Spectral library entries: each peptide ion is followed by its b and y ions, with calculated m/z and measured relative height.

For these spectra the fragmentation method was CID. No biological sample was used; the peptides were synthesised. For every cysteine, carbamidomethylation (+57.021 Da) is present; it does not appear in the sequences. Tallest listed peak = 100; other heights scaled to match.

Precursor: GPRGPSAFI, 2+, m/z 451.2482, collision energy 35
pico 132.102 intens. 2.4 [y1]
pico 155.081 intens. 0.2 [b2]
pico 233.132 intens. 1.9 [b5²⁺]
pico 276.648 intens. 0.4 [b6²⁺]
pico 279.170 intens. 22.9 [y2]
pico 311.183 intens. 2.0 [b3]
pico 312.167 intens. 2.8 [b7²⁺]
pico 350.207 intens. 1.3 [y3]
pico 368.204 intens. 13.5 [b4]
pico 374.211 intens. 0.1 [y7²⁺]
pico 385.701 intens. 100.0 [b8²⁺]
pico 437.239 intens. 0.4 [y4]
pico 465.257 intens. 0.6 [b5]
pico 534.292 intens. 2.4 [y5]
pico 552.289 intens. 4.8 [b6]
pico 591.314 intens. 1.1 [y6]
pico 623.326 intens. 38.5 [b7]
pico 747.415 intens. 0.3 [y7]
pico 770.394 intens. 33.3 [b8]

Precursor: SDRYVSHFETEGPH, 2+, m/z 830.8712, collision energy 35
pico 253.130 intens. 5.3 [y2]
pico 310.151 intens. 18.0 [y3]
pico 359.167 intens. 6.0 [b3]
pico 423.199 intens. 1.1 [b7²⁺]
pico 439.194 intens. 5.8 [y4]
pico 477.209 intens. 1.7 [y8²⁺]
pico 496.733 intens. 4.5 [b8²⁺]
pico 522.231 intens. 28.6 [b4]
pico 540.241 intens. 30.1 [y5]
pico 561.254 intens. 6.2 [b9²⁺]
pico 570.259 intens. 0.9 [y10²⁺]
pico 611.778 intens. 3.7 [b10²⁺]
pico 621.299 intens. 29.9 [b5]
pico 669.284 intens. 18.8 [y6]
pico 676.299 intens. 14.1 [b11²⁺]
pico 704.810 intens. 19.0 [b12²⁺]
pico 708.331 intens. 16.1 [b6]
pico 729.842 intens. 100.0 [y12²⁺]
pico 753.336 intens. 31.6 [b13²⁺]
pico 787.355 intens. 10.8 [y13²⁺]
pico 816.352 intens. 17.5 [y7]
pico 845.390 intens. 23.3 [b7]
pico 953.411 intens. 16.5 [y8]
pico 992.458 intens. 29.4 [b8]
pico 1040.443 intens. 28.8 [y9]
pico 1121.501 intens. 43.4 [b9]
pico 1139.512 intens. 7.1 [y10]
pico 1222.549 intens. 6.1 [b10]
pico 1302.575 intens. 4.3 [y11]
pico 1351.591 intens. 43.6 [b11]
pico 1408.613 intens. 22.1 [b12]
pico 1505.666 intens. 6.5 [b13]

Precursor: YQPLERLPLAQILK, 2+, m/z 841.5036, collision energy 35
pico 260.197 intens. 3.9 [y2]
pico 292.129 intens. 9.5 [b2]
pico 373.281 intens. 5.6 [y3]
pico 389.182 intens. 0.5 [b3]
pico 448.302 intens. 0.8 [y8²⁺]
pico 450.751 intens. 1.2 [b7²⁺]
pico 499.277 intens. 0.8 [b8²⁺]
pico 501.340 intens. 7.2 [y4]
pico 502.266 intens. 2.3 [b4]
pico 526.353 intens. 1.4 [y9²⁺]
pico 572.377 intens. 7.4 [y5]
pico 591.338 intens. 4.4 [b10²⁺]
pico 631.309 intens. 3.5 [b5]
pico 647.416 intens. 2.9 [y11²⁺]
pico 655.367 intens. 26.1 [b11²⁺]
pico 685.461 intens. 2.5 [y6]
pico 695.943 intens. 100.0 [y12²⁺]
pico 711.909 intens. 23.4 [b12²⁺]
pico 759.972 intens. 5.0 [y13²⁺]
pico 768.451 intens. 9.2 [b13²⁺]
pico 782.513 intens. 20.3 [y7]
pico 787.410 intens. 10.1 [b6]
pico 895.598 intens. 5.1 [y8]
pico 900.494 intens. 20.4 [b7]
pico 997.547 intens. 1.1 [b8]
pico 1051.699 intens. 11.2 [y9]
pico 1110.631 intens. 11.1 [b9]
pico 1180.741 intens. 4.8 [y10]
pico 1181.668 intens. 15.8 [b10]
pico 1293.825 intens. 1.6 [y11]
pico 1309.726 intens. 16.4 [b11]
pico 1390.878 intens. 30.0 [y12]
pico 1422.810 intens. 18.5 [b12]
pico 1518.937 intens. 0.7 [y13]
pico 1535.894 intens. 11.3 [b13]

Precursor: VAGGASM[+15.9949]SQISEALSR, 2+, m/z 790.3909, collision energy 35
pico 228.134 intens. 0.2 [b3]
pico 262.151 intens. 21.0 [y2]
pico 285.156 intens. 2.0 [b4]
pico 356.193 intens. 11.2 [b5]
pico 375.235 intens. 19.4 [y3]
pico 443.225 intens. 2.6 [b6]
pico 446.272 intens. 39.8 [y4]
pico 452.248 intens. 1.2 [y8²⁺]
pico 569.282 intens. 2.8 [y10²⁺]
pico 575.315 intens. 21.3 [y5]
pico 590.260 intens. 16.2 [b7]
pico 612.798 intens. 8.0 [y11²⁺]
pico 648.317 intens. 2.5 [y12²⁺]
pico 662.347 intens. 99.7 [y6]
pico 676.827 intens. 14.7 [y13²⁺]
pico 677.292 intens. 14.7 [b8]
pico 705.338 intens. 100.0 [y14²⁺]
pico 740.857 intens. 29.8 [y15²⁺]
pico 775.431 intens. 39.8 [y7]
pico 805.351 intens. 9.5 [b9]
pico 903.489 intens. 20.1 [y8]
pico 918.435 intens. 36.6 [b10]
pico 990.521 intens. 61.2 [y9]
pico 1005.467 intens. 5.1 [b11]
pico 1134.510 intens. 18.9 [b12]
pico 1137.557 intens. 26.8 [y10]
pico 1205.547 intens. 18.1 [b13]
pico 1224.589 intens. 53.6 [y11]
pico 1295.626 intens. 7.9 [y12]
pico 1318.631 intens. 21.1 [b14]
pico 1352.647 intens. 1.4 [y13]
pico 1405.663 intens. 4.1 [b15]
pico 1409.669 intens. 2.6 [y14]

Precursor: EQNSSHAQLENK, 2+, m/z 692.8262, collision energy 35
pico 258.108 intens. 11.6 [b2]
pico 261.156 intens. 12.0 [y2]
pico 342.141 intens. 3.4 [b6²⁺]
pico 372.151 intens. 14.6 [b3]
pico 377.659 intens. 3.4 [b7²⁺]
pico 390.198 intens. 21.5 [y3]
pico 420.222 intens. 18.3 [y7²⁺]
pico 459.183 intens. 2.5 [b4]
pico 503.282 intens. 17.0 [y4]
pico 507.254 intens. 6.3 [y9²⁺]
pico 546.215 intens. 34.1 [b5]
pico 564.276 intens. 26.6 [y10²⁺]
pico 628.305 intens. 100.0 [y11²⁺]
pico 631.341 intens. 20.5 [y5]
pico 702.378 intens. 8.2 [y6]
pico 754.311 intens. 17.7 [b7]
pico 839.437 intens. 20.4 [y7]
pico 882.370 intens. 25.9 [b8]
pico 926.469 intens. 16.1 [y8]
pico 995.454 intens. 7.8 [b9]
pico 1013.501 intens. 4.7 [y9]
pico 1124.497 intens. 12.6 [b10]
pico 1127.544 intens. 14.9 [y10]
pico 1238.540 intens. 21.5 [b11]
pico 1255.603 intens. 12.6 [y11]

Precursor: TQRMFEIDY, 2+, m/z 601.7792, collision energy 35
pico 182.081 intens. 9.1 [y1]
pico 230.114 intens. 4.7 [b2]
pico 259.131 intens. 0.2 [b4²⁺]
pico 297.108 intens. 52.4 [y2]
pico 332.665 intens. 0.2 [b5²⁺]
pico 386.215 intens. 6.2 [b3]
pico 397.187 intens. 8.3 [b6²⁺]
pico 410.192 intens. 10.8 [y3]
pico 453.729 intens. 11.4 [b7²⁺]
pico 487.226 intens. 1.0 [y7²⁺]
pico 511.242 intens. 100.0 [b8²⁺]
pico 517.255 intens. 8.8 [b4]
pico 539.235 intens. 9.5 [y4]
pico 551.255 intens. 1.2 [y8²⁺]
pico 664.324 intens. 24.2 [b5]
pico 686.303 intens. 4.2 [y5]
pico 793.366 intens. 41.1 [b6]
pico 817.344 intens. 3.0 [y6]
pico 906.450 intens. 92.2 [b7]
pico 973.445 intens. 7.1 [y7]
pico 1021.477 intens. 26.3 [b8]
pico 1101.503 intens. 0.1 [y8]

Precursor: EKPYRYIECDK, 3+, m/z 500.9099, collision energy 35
pico 147.113 intens. 0.5 [y1]
pico 178.102 intens. 0.1 [b3²⁺]
pico 211.589 intens. 0.1 [y3²⁺]
pico 258.145 intens. 0.2 [b2]
pico 259.634 intens. 0.1 [b4²⁺]
pico 262.140 intens. 0.2 [y2]
pico 276.110 intens. 0.2 [y4²⁺]
pico 332.652 intens. 0.1 [y5²⁺]
pico 355.198 intens. 0.1 [b3]
pico 419.216 intens. 0.2 [b6²⁺]
pico 422.170 intens. 1.0 [y3]
pico 475.758 intens. 0.4 [b7²⁺]
pico 492.234 intens. 2.3 [y7²⁺]
pico 540.280 intens. 0.3 [b8²⁺]
pico 551.213 intens. 2.4 [y4]
pico 573.766 intens. 1.9 [y8²⁺]
pico 620.295 intens. 0.1 [b9²⁺]
pico 622.292 intens. 100.0 [y9²⁺]
pico 664.297 intens. 0.7 [y5]
pico 674.362 intens. 0.1 [b5]
pico 677.808 intens. 2.1 [b10²⁺]
pico 686.340 intens. 0.1 [y10²⁺]
pico 827.360 intens. 0.6 [y6]
pico 950.509 intens. 0.1 [b7]
pico 983.461 intens. 0.1 [y7]

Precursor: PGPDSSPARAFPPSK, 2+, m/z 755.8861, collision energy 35
pico 234.145 intens. 2.5 [y2]
pico 252.134 intens. 1.9 [b3]
pico 331.198 intens. 6.6 [y3]
pico 367.161 intens. 16.1 [b4]
pico 401.732 intens. 3.4 [y7²⁺]
pico 428.250 intens. 59.2 [y4]
pico 433.212 intens. 1.9 [b9²⁺]
pico 437.251 intens. 1.4 [y8²⁺]
pico 454.193 intens. 5.0 [b5]
pico 468.730 intens. 2.7 [b10²⁺]
pico 485.777 intens. 2.2 [y9²⁺]
pico 529.293 intens. 5.5 [y10²⁺]
pico 541.225 intens. 4.5 [b6]
pico 542.265 intens. 8.2 [b11²⁺]
pico 572.809 intens. 17.3 [y11²⁺]
pico 575.319 intens. 8.9 [y5]
pico 590.791 intens. 8.4 [b12²⁺]
pico 630.323 intens. 5.8 [y12²⁺]
pico 638.278 intens. 4.2 [b7]
pico 639.317 intens. 9.8 [b13²⁺]
pico 646.356 intens. 4.0 [y6]
pico 678.849 intens. 25.2 [y13²⁺]
pico 682.833 intens. 7.8 [b14²⁺]
pico 707.360 intens. 29.3 [y14²⁺]
pico 709.315 intens. 4.5 [b8]
pico 802.457 intens. 3.0 [y7]
pico 865.416 intens. 4.0 [b9]
pico 873.494 intens. 2.3 [y8]
pico 936.453 intens. 5.6 [b10]
pico 970.547 intens. 18.2 [y9]
pico 1057.579 intens. 5.4 [y10]
pico 1083.522 intens. 100.0 [b11]
pico 1144.611 intens. 22.7 [y11]
pico 1180.575 intens. 4.0 [b12]
pico 1259.638 intens. 1.0 [y12]
pico 1277.627 intens. 0.3 [b13]
pico 1356.691 intens. 1.8 [y13]
pico 1364.659 intens. 2.0 [b14]
pico 1413.712 intens. 0.4 [y14]

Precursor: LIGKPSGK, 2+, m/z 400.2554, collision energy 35
pico 147.113 intens. 28.6 [y1]
pico 204.134 intens. 0.5 [y2]
pico 227.175 intens. 24.2 [b2]
pico 255.176 intens. 0.9 [b5²⁺]
pico 284.197 intens. 1.5 [b3]
pico 287.171 intens. 5.4 [y6²⁺]
pico 298.692 intens. 1.5 [b6²⁺]
pico 327.203 intens. 2.1 [b7²⁺]
pico 343.713 intens. 15.2 [y7²⁺]
pico 388.219 intens. 11.2 [y4]
pico 412.292 intens. 1.1 [b4]
pico 509.345 intens. 1.5 [b5]
pico 516.314 intens. 2.2 [y5]
pico 573.336 intens. 100.0 [y6]
pico 596.377 intens. 2.1 [b6]
pico 653.398 intens. 6.2 [b7]
pico 686.420 intens. 4.6 [y7]